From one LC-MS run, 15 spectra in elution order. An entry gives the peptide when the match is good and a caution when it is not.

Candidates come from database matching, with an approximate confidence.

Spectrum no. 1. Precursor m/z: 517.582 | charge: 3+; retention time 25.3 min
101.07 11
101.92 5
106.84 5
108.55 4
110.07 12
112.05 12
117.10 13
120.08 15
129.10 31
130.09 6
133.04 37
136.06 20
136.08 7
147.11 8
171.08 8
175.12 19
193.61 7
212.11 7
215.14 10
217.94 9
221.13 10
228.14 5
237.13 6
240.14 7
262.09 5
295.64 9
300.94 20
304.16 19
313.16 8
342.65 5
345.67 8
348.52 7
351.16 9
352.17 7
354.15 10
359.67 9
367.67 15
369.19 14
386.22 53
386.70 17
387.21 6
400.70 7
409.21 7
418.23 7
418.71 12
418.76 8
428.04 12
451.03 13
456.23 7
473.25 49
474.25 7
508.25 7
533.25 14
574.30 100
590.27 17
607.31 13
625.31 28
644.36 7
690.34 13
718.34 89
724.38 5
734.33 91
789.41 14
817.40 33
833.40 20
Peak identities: {"imm. Q": 101.07, "imm. F": 120.08, "imm. C(cam)": 133.04, "y1": 175.12, "y3++": 193.61, "int(PN)": 212.11, "int(QV)": 228.14, "y4++": 237.13, "int(C[+57.0215]T)": 262.09, "b5++": 295.64, "b6-NH3++": 351.16, "b6++": 359.67, "y6++": 367.67, "y3-NH3": 369.19, "y3": 386.22, "b7-NH3++": 400.70, "b7++": 409.21, "b3": 418.23, "y4-NH3": 456.23, "y4": 473.25, "b4": 533.25, "y5": 574.30, "b5": 590.27, "a6": 690.34, "b6": 718.34, "y6": 734.33, "a7": 789.41, "b7": 817.40, "y7": 833.40}
Rank 1: FRNN[+0.9840]GQVC[+57.0215]TSPNR
Confidence: probable
Other contenders: FRN[+0.9840]NGQVC[+57.0215]TSPNR (outside chance)
Too few site-determining ions to place the modification firmly.

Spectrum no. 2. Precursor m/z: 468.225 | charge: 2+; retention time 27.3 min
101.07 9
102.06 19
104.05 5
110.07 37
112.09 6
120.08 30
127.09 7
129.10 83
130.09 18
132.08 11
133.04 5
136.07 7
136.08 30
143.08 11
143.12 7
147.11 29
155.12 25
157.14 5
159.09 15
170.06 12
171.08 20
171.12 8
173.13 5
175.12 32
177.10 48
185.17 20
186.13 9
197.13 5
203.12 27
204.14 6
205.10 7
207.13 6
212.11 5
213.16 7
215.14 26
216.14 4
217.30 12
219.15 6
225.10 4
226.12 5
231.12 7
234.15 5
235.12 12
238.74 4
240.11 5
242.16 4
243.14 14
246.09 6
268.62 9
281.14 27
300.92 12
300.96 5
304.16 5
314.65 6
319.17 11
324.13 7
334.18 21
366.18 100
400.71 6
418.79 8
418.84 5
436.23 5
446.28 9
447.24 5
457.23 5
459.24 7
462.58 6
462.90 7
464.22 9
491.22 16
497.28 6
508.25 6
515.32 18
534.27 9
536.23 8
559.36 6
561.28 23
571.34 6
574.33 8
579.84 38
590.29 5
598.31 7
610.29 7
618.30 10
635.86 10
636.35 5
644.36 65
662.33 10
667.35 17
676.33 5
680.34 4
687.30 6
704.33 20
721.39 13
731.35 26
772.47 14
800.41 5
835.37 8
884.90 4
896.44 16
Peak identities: {"imm. M": 104.05, "y1-H2O": 129.10, "y1-NH3": 130.09, "y1": 147.11, "y2-H2O": 186.13, "a2": 203.12, "y2": 204.14, "b2": 231.12, "y5": 491.22, "y6": 590.29, "y7-NH3": 687.30, "y7": 704.33, "y8": 835.37}
Rank 1: VMNVGDDGK picked at isotope +1
Confidence: probable

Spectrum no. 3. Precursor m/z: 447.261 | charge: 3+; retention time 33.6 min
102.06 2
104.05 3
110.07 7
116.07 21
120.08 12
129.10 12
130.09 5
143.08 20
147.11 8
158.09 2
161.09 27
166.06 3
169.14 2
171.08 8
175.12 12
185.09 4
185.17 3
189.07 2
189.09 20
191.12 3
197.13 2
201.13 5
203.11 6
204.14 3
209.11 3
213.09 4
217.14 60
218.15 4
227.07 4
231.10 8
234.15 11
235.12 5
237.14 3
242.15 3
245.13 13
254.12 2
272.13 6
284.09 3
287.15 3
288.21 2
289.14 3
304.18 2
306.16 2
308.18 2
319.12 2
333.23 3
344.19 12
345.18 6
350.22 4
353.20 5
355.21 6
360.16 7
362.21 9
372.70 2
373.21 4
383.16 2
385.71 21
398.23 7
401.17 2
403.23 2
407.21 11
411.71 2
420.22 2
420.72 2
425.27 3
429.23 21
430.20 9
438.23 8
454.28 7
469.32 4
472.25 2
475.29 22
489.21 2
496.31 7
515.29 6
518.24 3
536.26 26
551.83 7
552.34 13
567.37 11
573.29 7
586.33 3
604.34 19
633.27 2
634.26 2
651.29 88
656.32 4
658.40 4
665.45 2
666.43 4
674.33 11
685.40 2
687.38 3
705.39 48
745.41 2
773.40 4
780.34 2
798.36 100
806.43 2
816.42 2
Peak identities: {"imm. H": 110.07, "imm. F": 120.08, "y1-H2O": 129.10, "y1-NH3": 130.09, "y1": 147.11, "y2-NH3": 201.13, "y2": 218.15, "b2-NH3": 287.15, "b2": 304.18, "y3": 355.21, "y4": 454.28, "y5": 567.37, "b5": 573.29, "b6-H2O": 656.32, "b6": 674.33, "a7": 745.41, "b7": 773.40}
Rank 1: FRPGDTVIVHAK
Confidence: probable

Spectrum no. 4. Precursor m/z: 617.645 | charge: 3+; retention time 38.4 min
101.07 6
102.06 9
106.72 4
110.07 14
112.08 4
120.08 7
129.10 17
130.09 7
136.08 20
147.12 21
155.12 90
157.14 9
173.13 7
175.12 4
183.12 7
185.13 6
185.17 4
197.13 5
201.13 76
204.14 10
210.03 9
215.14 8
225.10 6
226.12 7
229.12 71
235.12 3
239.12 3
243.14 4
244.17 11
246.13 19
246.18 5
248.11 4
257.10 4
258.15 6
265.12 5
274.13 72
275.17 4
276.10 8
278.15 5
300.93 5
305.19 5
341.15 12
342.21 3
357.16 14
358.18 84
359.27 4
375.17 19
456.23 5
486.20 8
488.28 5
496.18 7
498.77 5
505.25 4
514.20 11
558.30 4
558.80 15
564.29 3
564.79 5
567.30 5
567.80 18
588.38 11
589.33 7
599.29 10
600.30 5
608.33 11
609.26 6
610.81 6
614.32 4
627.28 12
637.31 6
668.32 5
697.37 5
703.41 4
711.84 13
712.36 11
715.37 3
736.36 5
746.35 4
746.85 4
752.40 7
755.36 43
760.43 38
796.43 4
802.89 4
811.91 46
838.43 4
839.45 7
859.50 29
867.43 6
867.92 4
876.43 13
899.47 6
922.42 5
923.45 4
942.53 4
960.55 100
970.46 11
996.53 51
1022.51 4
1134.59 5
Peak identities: {"imm. Q": 101.07, "imm. E": 102.06, "imm. H": 110.07, "imm. F": 120.08, "y1-H2O": 129.10, "y1-NH3": 130.09, "imm. Y": 136.08, "y1": 147.12, "a2": 201.13, "b2": 229.12, "y2-NH3": 258.15, "y2": 275.17, "b3": 342.21, "y4": 488.28, "y8++": 498.77, "y9-H2O++": 558.30, "y9++": 567.30, "y5": 589.33, "y10++": 610.81, "y11++": 668.32, "y12++": 711.84, "y13-H2O++": 746.35, "y13-NH3++": 746.85, "y6": 752.40, "y13++": 755.36, "y14-H2O++": 802.89, "y14++": 811.91, "y15-H2O++": 867.43, "y15-NH3++": 867.92, "y15++": 876.43, "y7": 899.47, "y8": 996.53}
Rank 1: VEISSDSHPFYTGK[+27.9949]QK
Confidence: uncertain
Other contenders: VEISSDSHPFYT[+27.9949]GKQK (outside chance)
Too few site-determining ions to place the modification firmly.

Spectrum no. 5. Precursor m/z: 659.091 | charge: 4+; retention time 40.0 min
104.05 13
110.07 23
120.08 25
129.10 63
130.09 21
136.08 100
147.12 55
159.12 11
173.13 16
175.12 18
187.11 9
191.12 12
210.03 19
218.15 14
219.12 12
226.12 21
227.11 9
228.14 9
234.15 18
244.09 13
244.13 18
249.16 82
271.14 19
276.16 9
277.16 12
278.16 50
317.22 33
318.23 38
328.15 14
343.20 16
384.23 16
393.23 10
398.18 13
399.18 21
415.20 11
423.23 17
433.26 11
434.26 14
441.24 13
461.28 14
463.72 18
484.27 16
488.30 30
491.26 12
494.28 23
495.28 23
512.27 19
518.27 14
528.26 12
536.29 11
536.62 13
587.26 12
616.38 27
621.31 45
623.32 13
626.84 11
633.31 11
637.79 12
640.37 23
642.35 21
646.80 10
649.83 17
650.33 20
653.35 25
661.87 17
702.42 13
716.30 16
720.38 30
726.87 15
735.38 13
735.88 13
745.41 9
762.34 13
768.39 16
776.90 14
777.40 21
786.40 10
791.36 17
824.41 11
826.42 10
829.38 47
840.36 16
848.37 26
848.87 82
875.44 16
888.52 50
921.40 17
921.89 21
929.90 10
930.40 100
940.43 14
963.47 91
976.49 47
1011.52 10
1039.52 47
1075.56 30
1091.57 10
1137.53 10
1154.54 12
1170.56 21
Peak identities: {"imm. M": 104.05, "imm. H": 110.07, "y1-H2O": 129.10, "y1-NH3": 130.09, "y1": 147.12, "y3++": 159.12, "b3": 271.14, "y3": 317.22, "b4": 384.23, "y5": 461.28, "y6": 621.31, "y12-H2O++": 646.80, "b14-NH3++": 653.35, "b14++": 661.87, "y7": 720.38, "b15-NH3++": 726.87, "b15++": 735.38, "b15++ isotope": 735.88, "b8-NH3": 745.41, "b16-H2O++": 776.90, "b16-NH3++": 777.40, "y9": 963.47}
Rank 1: QAAIHAGIPHSAPAM[+15.9949]TVNEVC[+57.0215]GSGLK picked at isotope +1
Confidence: favoured
Other contenders: Q[+0.9840]AAIHAGIPHSAPAM[+15.9949]TVNEVC[+57.0215]GSGLK (outside chance)
Deamidation and a 13C precursor both add about 1 Da.

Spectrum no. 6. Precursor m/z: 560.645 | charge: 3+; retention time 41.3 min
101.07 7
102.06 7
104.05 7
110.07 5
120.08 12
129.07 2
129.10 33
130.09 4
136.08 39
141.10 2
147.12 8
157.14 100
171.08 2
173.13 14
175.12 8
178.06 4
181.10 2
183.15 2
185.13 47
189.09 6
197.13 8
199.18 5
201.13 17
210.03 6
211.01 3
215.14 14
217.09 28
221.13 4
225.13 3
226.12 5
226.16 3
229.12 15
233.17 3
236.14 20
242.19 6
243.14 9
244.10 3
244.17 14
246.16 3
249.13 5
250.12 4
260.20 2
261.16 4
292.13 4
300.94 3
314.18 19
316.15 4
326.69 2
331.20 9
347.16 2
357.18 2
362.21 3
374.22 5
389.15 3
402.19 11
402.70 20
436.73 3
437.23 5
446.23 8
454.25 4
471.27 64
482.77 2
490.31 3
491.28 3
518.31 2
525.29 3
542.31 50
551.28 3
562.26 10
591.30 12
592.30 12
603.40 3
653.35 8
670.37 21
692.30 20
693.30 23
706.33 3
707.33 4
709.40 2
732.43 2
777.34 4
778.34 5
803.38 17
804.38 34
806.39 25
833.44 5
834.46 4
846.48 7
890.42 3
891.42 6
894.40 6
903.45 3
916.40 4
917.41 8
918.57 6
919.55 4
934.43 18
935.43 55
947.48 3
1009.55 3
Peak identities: {"imm. Q": 101.07, "imm. E": 102.06, "imm. F": 120.08, "imm. Y": 136.08, "y1": 175.12, "y4++": 236.14, "b2": 242.19, "y2": 246.16, "int(IEN)": 357.18, "int(TFI)": 362.21, "y3": 374.22, "y11+++": 446.23, "y4-NH3": 454.25, "y4": 471.27, "b4": 490.31, "y5-NH3": 525.29, "y5": 542.31, "b5": 603.40, "y6": 670.37, "y7": 833.44, "b7": 846.48, "y8": 947.48, "b8": 1009.55}
Rank 1: IKTFIENYQAPQAR picked at isotope +1
Confidence: secure

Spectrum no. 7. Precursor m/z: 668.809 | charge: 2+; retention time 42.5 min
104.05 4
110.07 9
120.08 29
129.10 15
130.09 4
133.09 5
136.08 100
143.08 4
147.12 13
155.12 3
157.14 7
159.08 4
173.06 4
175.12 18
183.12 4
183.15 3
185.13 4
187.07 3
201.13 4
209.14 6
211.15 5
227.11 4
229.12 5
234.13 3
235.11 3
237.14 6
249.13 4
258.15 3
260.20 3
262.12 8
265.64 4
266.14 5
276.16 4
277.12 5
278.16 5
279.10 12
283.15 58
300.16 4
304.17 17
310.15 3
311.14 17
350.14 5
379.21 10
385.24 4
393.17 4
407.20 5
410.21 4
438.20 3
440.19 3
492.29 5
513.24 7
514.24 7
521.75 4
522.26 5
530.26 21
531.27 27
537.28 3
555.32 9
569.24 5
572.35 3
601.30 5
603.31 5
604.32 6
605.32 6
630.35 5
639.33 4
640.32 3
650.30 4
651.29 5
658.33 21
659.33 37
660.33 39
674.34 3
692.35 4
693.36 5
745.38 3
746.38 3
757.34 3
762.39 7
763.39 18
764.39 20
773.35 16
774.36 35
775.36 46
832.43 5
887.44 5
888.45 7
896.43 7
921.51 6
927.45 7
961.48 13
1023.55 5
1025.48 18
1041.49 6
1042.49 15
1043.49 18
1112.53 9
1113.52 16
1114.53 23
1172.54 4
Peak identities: {"imm. M": 104.05, "imm. F": 120.08, "y1-H2O": 129.10, "y1-NH3": 130.09, "imm. Y": 136.08, "y1": 147.12, "y2": 278.16, "a2": 283.15, "b2": 311.14, "y3": 379.21, "b3": 440.19, "y4": 492.29, "y8++": 513.24, "b4": 569.24, "y5": 639.33, "y7-CH4SO": 832.43, "y7": 896.43, "y8-CH4SO": 961.48, "y8": 1025.48, "y9": 1172.54}
Rank 1: YFEEQM[+15.9949]ITMK picked at isotope +1
Confidence: probable

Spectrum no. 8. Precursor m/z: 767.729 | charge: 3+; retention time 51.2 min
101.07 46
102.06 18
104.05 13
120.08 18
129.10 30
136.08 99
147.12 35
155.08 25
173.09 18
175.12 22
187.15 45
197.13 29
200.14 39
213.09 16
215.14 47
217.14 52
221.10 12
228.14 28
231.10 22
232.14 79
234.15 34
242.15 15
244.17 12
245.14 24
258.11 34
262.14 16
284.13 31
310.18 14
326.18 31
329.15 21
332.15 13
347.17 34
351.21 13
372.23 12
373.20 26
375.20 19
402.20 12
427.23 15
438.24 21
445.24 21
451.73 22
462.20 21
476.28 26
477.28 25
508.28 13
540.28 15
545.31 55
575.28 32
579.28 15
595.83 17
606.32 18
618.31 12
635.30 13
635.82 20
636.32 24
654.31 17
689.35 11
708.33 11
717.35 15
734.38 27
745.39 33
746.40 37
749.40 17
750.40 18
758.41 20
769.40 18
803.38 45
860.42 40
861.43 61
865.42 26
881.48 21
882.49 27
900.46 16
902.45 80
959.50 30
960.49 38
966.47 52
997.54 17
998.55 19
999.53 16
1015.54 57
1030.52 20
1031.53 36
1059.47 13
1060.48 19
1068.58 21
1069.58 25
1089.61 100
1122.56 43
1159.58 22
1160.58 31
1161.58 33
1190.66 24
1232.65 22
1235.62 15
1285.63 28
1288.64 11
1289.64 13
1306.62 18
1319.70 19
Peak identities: {"imm. Q": 101.07, "imm. E": 102.06, "imm. M": 104.05, "y1-H2O": 129.10, "imm. Y": 136.08, "y1": 147.12, "y2": 234.15, "y4-H2O": 372.23, "b8++": 402.20, "b9++": 451.73, "y5": 477.28, "b10++": 508.28, "y6": 606.32, "b12++": 618.31, "y7-NH3": 717.35, "y7": 734.38, "y14++": 749.40, "b8": 803.38, "y8": 865.42, "b9": 902.45, "y9": 966.47, "b10-H2O": 997.54, "b10-H2O isotope": 998.55, "b10": 1015.54, "y11": 1122.56, "b11-H2O": 1160.58, "b11-NH3": 1161.58, "b12": 1235.62, "y12": 1285.63}
Rank 1: KGTMEAANVLYGVTMQESGVSK picked at isotope +1
Confidence: secure

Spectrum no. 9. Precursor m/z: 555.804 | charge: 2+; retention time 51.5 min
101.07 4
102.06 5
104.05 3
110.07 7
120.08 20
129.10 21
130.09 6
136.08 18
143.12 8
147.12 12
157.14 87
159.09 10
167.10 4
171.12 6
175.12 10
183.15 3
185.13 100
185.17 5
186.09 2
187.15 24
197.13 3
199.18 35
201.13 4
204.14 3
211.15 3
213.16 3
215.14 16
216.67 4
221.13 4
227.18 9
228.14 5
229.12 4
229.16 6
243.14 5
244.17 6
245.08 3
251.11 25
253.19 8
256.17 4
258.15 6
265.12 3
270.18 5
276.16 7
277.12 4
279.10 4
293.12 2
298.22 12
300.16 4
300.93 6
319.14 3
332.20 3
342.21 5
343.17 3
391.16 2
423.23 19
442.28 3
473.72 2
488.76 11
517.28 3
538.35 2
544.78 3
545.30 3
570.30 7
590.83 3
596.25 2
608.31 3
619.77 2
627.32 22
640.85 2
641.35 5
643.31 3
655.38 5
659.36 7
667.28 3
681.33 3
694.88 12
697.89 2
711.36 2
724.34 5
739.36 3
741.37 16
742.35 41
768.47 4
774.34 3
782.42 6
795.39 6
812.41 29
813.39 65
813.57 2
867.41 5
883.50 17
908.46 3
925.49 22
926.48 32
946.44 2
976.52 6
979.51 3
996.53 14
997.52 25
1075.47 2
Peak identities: {"imm. E": 102.06, "imm. F": 120.08, "y1-H2O": 129.10, "y1-NH3": 130.09, "y1": 147.12, "a2": 157.14, "b2": 185.13, "int(AIA)": 256.17, "y2-H2O": 258.15, "y2": 276.16, "int(FE)": 277.12, "b3": 298.22, "int(IAN[+0.9840])": 300.16, "y3": 423.23, "y4": 570.30, "y5": 627.32, "y6-H2O": 724.34, "y6": 742.35, "y7-H2O": 795.39, "y7": 813.39, "y8-H2O": 908.46, "y8": 926.48, "y9-H2O": 979.51, "y9": 997.52}
Rank 1: IAIAN[+0.9840]GFFEK
Confidence: secure

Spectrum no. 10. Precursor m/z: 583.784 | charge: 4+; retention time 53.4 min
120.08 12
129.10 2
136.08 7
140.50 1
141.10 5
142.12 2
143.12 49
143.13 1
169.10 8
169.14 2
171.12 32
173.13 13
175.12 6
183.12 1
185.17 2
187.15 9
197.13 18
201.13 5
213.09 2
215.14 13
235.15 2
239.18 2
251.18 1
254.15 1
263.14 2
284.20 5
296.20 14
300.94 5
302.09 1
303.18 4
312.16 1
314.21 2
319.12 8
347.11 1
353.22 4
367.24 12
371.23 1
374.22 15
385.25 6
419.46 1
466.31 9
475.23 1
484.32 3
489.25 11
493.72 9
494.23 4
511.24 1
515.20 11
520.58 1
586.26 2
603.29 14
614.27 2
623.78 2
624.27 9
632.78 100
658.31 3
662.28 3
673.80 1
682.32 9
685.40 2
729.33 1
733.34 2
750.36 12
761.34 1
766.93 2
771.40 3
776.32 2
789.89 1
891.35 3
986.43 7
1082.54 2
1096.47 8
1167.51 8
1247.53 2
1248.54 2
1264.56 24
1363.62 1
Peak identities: {"imm. F": 120.08, "y1-H2O": 129.10, "imm. Y": 136.08, "a2": 215.14, "y8++": 493.72, "b4": 511.24, "y13+++": 520.58, "b5": 658.31, "y6": 729.33, "b6": 771.40, "y8": 986.43, "b9": 1082.54}
Rank 1: IEMHFLPDVYVPC[+57.0215]EVC[+57.0215]HGK picked at isotope +2
Confidence: uncertain

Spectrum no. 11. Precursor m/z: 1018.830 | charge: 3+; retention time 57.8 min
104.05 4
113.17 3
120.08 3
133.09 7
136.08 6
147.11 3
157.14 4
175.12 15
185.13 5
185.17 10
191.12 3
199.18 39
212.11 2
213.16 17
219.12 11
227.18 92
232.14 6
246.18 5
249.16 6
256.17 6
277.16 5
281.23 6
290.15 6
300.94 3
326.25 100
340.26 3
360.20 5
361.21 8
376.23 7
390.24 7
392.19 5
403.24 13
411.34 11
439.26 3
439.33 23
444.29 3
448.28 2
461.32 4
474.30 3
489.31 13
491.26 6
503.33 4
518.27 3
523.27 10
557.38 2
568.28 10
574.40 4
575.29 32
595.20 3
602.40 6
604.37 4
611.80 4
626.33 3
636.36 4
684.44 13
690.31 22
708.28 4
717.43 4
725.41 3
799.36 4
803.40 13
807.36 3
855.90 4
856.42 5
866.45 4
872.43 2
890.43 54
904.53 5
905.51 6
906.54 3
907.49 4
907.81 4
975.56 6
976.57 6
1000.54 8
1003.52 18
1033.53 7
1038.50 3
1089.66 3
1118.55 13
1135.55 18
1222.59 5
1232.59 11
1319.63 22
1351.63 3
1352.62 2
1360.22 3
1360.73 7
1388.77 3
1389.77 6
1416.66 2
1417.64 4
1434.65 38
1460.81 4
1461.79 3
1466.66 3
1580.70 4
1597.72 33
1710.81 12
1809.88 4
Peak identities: {"imm. M": 104.05, "imm. Y": 136.08, "a2": 157.14, "y1": 175.12, "b2": 185.13, "y2": 232.14, "b3": 256.17, "y3": 360.20, "y4": 523.27, "y10++": 568.28, "y11++": 611.80, "b8": 626.33, "y5": 636.36, "b9": 725.41, "y7": 866.45, "y9": 1038.50, "y10": 1135.55, "y11": 1222.59, "y12": 1351.63, "y13": 1466.66}
Rank 1: AIAAGGNAVMLGSMLAGTDESPGDTEIYQGR picked at isotope +2
Confidence: secure

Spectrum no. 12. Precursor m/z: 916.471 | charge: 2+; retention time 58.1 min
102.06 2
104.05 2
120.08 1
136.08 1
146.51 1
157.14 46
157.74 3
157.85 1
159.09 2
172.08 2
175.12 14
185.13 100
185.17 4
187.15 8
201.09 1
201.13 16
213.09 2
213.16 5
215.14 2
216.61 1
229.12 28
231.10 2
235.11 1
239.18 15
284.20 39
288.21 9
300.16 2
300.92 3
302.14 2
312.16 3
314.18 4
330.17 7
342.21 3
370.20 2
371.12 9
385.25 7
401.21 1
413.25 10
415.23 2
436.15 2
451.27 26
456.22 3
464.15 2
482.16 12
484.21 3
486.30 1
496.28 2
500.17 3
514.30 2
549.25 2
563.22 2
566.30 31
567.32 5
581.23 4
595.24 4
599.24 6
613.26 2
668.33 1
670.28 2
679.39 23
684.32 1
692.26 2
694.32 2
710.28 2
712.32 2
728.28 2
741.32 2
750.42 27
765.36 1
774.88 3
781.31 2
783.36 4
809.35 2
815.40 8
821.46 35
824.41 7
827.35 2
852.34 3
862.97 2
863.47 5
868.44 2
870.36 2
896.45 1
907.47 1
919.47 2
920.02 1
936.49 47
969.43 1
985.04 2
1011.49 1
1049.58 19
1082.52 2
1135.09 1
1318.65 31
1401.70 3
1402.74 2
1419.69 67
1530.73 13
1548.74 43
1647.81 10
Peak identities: {"imm. E": 102.06, "imm. Y": 136.08, "a2": 157.14, "y1": 175.12, "b2": 185.13, "int(LV-CO)": 185.17, "int(VE-CO)": 201.13, "int(ET-H2O)": 213.09, "int(LV)": 213.16, "int(VE)": 229.12, "int(ET)": 231.10, "b3": 284.20, "y2": 288.21, "int(IDA)": 300.16, "int(VET-H2O)": 312.16, "int(VET)": 330.17, "int(LVE)": 342.21, "int(TN[-17.0265]GD)": 371.12, "a4": 385.25, "b4": 413.25, "y3": 451.27, "b5-H2O": 496.28, "y4": 566.30, "b7": 668.33, "y5": 679.39, "y6": 750.42, "b8-H2O": 765.36, "y14++": 774.88, "b8": 783.36, "y15-H2O++": 815.40, "y7": 821.46, "y15++": 824.41, "b9": 896.45, "p-H2O++": 907.47, "y8": 936.49, "b10": 1011.49, "y9": 1049.58, "b11": 1082.52, "y12": 1318.65, "y13": 1419.69, "y14-H2O": 1530.73, "y14": 1548.74, "y15": 1647.81}
Rank 1: ALVETN[-17.0265]GDIDAAIDYLR
Confidence: favoured

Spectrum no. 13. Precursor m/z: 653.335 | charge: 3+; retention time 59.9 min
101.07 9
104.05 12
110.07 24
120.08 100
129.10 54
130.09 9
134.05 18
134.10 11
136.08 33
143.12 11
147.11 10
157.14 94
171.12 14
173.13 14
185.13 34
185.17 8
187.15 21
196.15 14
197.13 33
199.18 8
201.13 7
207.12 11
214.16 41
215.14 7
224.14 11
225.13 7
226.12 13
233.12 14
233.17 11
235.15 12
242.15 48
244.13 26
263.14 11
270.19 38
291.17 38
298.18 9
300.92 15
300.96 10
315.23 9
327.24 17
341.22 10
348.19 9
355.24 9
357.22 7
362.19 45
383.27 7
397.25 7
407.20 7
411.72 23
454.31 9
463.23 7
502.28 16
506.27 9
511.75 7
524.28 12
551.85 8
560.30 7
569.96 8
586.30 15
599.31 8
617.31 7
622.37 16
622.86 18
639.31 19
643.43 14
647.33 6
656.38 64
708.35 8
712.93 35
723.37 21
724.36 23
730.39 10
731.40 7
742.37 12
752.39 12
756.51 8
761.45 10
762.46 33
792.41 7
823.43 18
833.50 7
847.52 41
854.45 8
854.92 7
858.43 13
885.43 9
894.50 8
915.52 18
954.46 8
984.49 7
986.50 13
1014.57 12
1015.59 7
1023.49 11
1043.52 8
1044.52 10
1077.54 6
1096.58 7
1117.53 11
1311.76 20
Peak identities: {"a1": 101.07, "imm. M": 104.05, "imm. H": 110.07, "imm. F": 120.08, "y1": 134.05, "imm. Y": 136.08, "a2": 214.16, "b2-H2O": 224.14, "b2-NH3": 225.13, "y2": 233.12, "b2": 242.15, "int(LDK)": 357.22, "b6-H2O++": 362.19, "int(DKY)": 407.20, "b7-H2O++": 411.72, "int(SFLD)": 463.23, "y4-H2O": 506.27, "y4": 524.28, "b5-H2O": 586.30, "y5": 639.31, "b12-H2O++": 708.35, "b6-H2O": 723.37, "b6-NH3": 724.36, "y6": 752.39, "b7-NH3": 823.43, "b8-NH3": 954.46, "y8": 986.50}
Rank 1: QLFTNHVMSFLDKYVD picked at isotope +1
Confidence: secure

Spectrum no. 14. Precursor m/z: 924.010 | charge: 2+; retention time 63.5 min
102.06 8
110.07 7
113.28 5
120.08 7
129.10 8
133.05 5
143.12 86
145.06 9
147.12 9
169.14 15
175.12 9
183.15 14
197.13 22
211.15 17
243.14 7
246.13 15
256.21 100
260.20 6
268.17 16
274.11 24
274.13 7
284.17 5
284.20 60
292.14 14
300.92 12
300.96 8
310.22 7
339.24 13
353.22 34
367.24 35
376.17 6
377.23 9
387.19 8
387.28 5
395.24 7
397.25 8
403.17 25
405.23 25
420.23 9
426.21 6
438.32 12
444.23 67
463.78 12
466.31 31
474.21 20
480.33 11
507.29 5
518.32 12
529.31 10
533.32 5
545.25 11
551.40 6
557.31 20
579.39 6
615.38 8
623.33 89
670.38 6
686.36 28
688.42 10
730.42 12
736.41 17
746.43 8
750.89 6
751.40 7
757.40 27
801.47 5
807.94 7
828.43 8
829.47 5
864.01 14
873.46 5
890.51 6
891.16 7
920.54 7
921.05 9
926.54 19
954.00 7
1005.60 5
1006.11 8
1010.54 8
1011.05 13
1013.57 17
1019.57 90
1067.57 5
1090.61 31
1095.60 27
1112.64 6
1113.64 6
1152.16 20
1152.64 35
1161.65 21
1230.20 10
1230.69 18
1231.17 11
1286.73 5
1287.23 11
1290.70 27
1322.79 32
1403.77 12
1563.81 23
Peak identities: {"imm. E": 102.06, "imm. F": 120.08, "y1-H2O": 129.10, "imm. C(cam)": 133.05, "a1": 143.12, "y1": 147.12, "int(LP-CO)": 183.15, "int(LP)": 211.15, "int(IE)": 243.14, "a2": 256.21, "int(PSV)": 284.17, "b2": 284.20, "int(VLP)": 310.22, "int(PMF)": 376.17, "y3": 395.24, "int(PSVL)": 397.25, "int(C[+57.0215]IE)": 403.17, "b3": 444.23, "int(C[+57.0215]IEA)": 474.21, "b4": 557.31, "y5": 623.33, "b5": 686.36, "y6": 736.41, "b6": 757.40, "b7": 828.43, "y9": 1019.57, "y10": 1090.61, "y11": 1161.65, "y12": 1290.70, "y13": 1403.77, "y14": 1563.81}
Rank 1: [+57.0215]-IIC[+57.0215]IEAAPSVLPMFTK
Confidence: favoured

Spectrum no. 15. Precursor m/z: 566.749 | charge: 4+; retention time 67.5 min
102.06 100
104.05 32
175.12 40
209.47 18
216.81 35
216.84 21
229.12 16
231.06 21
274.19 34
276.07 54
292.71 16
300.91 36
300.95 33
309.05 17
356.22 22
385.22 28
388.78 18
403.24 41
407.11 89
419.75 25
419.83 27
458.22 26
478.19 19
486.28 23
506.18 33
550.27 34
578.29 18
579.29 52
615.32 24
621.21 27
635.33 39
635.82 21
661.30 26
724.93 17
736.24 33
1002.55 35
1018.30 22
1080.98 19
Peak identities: {"imm. E": 102.06, "imm. M": 104.05, "y1": 175.12, "int(EV)": 229.12, "int(DD)": 231.06, "y2": 274.19, "b2": 276.07, "int(ELL)": 356.22, "y3-H2O": 385.22, "y3": 403.24, "b3": 407.11, "y7++": 458.22, "a4": 478.19, "b4": 506.18, "y4": 550.27, "y9++": 579.29, "b5": 621.21, "y10++": 635.82, "b6": 736.24}
Rank 1: C[+57.0215]DMVDDEELLELVEM[+15.9949]EVR and an aluminium ion in place of three protons (+23.958 Da), position not fixed by the fragments
Confidence: probable

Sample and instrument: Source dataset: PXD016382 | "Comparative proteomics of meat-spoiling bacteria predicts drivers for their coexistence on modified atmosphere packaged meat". Experimental condition: material: bacterial cells; medium: meat simulation medium; time: exponential growth phase. Cleaved with trypsin. Setup: Q Exactive HF-X, HCD.